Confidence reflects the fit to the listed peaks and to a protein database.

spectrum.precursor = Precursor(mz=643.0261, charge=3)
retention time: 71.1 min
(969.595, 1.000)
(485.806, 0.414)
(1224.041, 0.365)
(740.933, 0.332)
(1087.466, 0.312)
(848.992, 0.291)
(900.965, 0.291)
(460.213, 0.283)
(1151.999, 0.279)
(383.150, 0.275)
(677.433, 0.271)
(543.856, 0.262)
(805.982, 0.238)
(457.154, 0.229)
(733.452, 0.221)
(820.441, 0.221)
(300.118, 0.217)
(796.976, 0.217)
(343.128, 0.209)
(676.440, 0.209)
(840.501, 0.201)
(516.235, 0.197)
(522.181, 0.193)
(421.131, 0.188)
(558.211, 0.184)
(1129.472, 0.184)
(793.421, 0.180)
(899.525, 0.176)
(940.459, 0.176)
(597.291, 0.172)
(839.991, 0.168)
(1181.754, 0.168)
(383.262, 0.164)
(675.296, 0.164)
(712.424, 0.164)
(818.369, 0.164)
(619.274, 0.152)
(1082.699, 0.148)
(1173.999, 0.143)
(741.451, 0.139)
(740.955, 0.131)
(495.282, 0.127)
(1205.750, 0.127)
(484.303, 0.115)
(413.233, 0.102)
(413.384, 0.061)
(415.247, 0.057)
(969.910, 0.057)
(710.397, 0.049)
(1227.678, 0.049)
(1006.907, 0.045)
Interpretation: ETSEEIGVLPEKIEIIK (confidence 90%)
PTMs: none
Precursor mass error: +0.2 ppm
Matched intensity: 31%
Bond coverage: 7 of 16
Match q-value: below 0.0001
Species: Flavobacterium johnsoniae
Measured neutral mass: 1926.056 Da
Residues whose order the peaks leave open: S3-E4, I6-G7, P10-K17
Fragment matches:
m/z 969.595: y8
m/z 848.992: y15++
m/z 300.118: b3-H2O
m/z 796.976: y14-NH3++
m/z 676.440: y12++
m/z 558.211: b5-H2O
m/z 899.525: y16++
m/z 940.459: b9-H2O
m/z 839.991: y15-H2O++
m/z 1181.754: y10
m/z 1082.699: y9
m/z 741.451: y13++ M+1
m/z 740.955: y13++

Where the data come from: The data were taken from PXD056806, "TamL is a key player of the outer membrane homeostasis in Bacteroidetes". The sample was obtained from Flavobacterium johnsoniae. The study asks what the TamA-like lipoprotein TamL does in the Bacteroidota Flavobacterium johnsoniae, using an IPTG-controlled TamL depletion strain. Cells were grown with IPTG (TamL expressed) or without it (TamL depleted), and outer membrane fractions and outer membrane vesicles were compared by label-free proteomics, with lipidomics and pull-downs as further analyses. The digestion used trypsin. Data acquired on timsTOF Pro.